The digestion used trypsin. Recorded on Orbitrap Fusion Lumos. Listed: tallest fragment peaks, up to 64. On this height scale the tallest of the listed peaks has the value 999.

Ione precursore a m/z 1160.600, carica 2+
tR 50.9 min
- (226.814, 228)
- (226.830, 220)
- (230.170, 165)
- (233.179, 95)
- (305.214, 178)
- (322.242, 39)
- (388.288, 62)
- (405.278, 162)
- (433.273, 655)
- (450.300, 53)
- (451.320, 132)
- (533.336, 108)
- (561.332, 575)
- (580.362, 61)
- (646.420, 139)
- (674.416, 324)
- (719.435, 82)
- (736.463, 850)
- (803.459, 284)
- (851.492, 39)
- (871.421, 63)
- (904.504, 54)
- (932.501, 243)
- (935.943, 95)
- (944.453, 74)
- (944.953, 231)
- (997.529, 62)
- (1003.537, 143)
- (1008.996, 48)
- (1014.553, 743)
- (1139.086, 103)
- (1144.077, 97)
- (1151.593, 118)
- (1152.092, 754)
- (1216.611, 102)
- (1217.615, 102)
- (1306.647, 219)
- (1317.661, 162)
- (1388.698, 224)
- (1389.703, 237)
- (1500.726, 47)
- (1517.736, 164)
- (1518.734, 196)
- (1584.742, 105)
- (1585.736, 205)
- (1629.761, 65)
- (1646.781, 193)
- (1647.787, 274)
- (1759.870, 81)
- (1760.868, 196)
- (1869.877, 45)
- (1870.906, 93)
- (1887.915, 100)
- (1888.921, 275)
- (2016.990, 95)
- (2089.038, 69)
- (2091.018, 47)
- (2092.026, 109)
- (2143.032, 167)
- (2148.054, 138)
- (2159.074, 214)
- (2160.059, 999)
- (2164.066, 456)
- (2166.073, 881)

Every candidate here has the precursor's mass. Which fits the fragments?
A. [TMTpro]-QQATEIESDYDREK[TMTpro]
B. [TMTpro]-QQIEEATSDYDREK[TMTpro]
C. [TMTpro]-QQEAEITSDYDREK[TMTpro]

B. The b and y ions that match come to 14 for A, 21 for B and 16 for C.

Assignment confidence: 99%
Interpreted peaks: y3 736.463 | precursor-17^2 1152.092 | y5 1014.553 | b1 433.273 | b2 561.332 | b3 674.416 | b4 803.459 | y11 M+1 1647.787 | b5 932.501 | y9 M+1 1389.703 | y9 1388.698 | b9 1306.647 | y10 M+1 1518.734 | y11 1646.781 | cleaved tag 305.214 | y10 1517.736 | a1 405.278 | y8 1317.661 | b6 1003.537 | a3 646.420 | y1 451.320 | precursor-18^2 1151.593 | a2 533.336 | b11 1584.742 | y7 1216.611 | y7 M+1 1217.615 | y13 1887.915 | y13-17 1870.906 | y3-17 719.435 | y12 1759.870 | y11-17 1629.761 | y5-17 997.529 | y2 580.362 | a5 904.504 | y10-17 1500.726 | b13 1869.877 | y4 851.492